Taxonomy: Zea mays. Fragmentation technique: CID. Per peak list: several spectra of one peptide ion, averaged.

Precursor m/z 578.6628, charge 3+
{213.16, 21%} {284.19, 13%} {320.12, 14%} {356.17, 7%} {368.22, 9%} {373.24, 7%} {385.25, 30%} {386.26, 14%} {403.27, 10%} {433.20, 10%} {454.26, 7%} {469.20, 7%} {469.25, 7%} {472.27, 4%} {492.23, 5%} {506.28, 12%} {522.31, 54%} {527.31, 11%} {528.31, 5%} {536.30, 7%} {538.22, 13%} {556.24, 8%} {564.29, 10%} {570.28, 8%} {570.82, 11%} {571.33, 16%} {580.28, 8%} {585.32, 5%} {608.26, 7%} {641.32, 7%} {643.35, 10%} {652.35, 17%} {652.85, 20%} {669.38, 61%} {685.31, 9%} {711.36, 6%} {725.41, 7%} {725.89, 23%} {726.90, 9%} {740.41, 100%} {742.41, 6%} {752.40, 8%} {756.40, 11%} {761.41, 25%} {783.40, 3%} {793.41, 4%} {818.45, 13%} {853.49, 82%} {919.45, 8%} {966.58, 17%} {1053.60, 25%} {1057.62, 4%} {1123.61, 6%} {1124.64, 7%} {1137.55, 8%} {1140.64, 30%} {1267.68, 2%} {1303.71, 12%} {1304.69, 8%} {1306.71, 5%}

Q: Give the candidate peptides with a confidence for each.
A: VLAFYSSLLAFHPLR, probability 99%

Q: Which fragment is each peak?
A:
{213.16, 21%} [b2] {284.19, 13%} [b3] {320.12, 14%} [unknown] {356.17, 7%} [internal-AFH] {368.22, 9%} [y3-NH3] {373.24, 7%} [unknown] {385.25, 30%} [y3] {386.26, 14%} [unknown] {403.27, 10%} [unknown] {433.20, 10%} [unknown] {454.26, 7%} [unknown] {469.20, 7%} [internal-AFYS] {469.25, 7%} [internal-LAFH] {472.27, 4%} [unknown] {492.23, 5%} [unknown] {506.28, 12%} [unknown] {522.31, 54%} [y4] {527.31, 11%} [y9²⁺] {528.31, 5%} [unknown] {536.30, 7%} [unknown] {538.22, 13%} [unknown] {556.24, 8%} [unknown] {564.29, 10%} [unknown] {570.28, 8%} [unknown] {570.82, 11%} [y10²⁺] {571.33, 16%} [unknown] {580.28, 8%} [unknown] {585.32, 5%} [unknown] {608.26, 7%} [unknown] {641.32, 7%} [unknown] {643.35, 10%} [y11-H2O²⁺] {652.35, 17%} [y11²⁺] {652.85, 20%} [y11²⁺+i] {669.38, 61%} [y5] {685.31, 9%} [unknown] {711.36, 6%} [unknown] {725.41, 7%} [unknown] {725.89, 23%} [y12²⁺] {726.90, 9%} [unknown] {740.41, 100%} [y6] {742.41, 6%} [unknown] {752.40, 8%} [y13-H2O²⁺] {756.40, 11%} [unknown] {761.41, 25%} [y13²⁺] {783.40, 3%} [unknown] {793.41, 4%} [unknown] {818.45, 13%} [unknown] {853.49, 82%} [y7] {919.45, 8%} [unknown] {966.58, 17%} [y8] {1053.60, 25%} [y9] {1057.62, 4%} [unknown] {1123.61, 6%} [y10-NH3] {1124.64, 7%} [unknown] {1137.55, 8%} [unknown] {1140.64, 30%} [y10] {1267.68, 2%} [unknown] {1303.71, 12%} [y11] {1304.69, 8%} [y11+i] {1306.71, 5%} [unknown]

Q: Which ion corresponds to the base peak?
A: m/z 740.41, ion y6, the last 6 residues (AFHPLR), charge 1+.

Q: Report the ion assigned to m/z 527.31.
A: Peak m/z 527.31 -> y9²⁺: the last 9 residues (SLLAFHPLR), charge 2+.